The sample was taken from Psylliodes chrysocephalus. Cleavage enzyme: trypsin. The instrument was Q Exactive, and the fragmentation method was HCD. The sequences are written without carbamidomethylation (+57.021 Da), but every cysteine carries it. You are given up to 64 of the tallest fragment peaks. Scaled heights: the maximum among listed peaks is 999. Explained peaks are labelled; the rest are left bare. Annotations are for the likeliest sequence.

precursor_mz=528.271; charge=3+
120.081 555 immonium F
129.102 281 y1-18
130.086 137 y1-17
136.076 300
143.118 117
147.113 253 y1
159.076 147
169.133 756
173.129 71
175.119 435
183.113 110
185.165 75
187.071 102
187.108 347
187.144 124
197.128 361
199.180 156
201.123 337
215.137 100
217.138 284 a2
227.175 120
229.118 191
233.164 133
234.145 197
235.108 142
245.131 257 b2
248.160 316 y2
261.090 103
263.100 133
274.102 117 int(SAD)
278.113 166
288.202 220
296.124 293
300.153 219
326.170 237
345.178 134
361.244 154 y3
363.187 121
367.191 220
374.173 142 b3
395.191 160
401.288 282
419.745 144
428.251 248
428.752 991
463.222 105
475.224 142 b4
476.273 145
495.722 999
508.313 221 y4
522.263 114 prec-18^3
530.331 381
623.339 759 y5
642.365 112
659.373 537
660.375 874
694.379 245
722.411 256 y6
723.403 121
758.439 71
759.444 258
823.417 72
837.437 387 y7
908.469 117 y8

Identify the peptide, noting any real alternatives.
LMETLSADVDFLTK, 99%
Probable second peptide in the scan: LDAYVEAEAFLESK/3 at m/z 528.93, with b2 229.118, y2 234.145, b3 300.153, y3 363.187, y4 476.273, y6 694.379, y7 823.417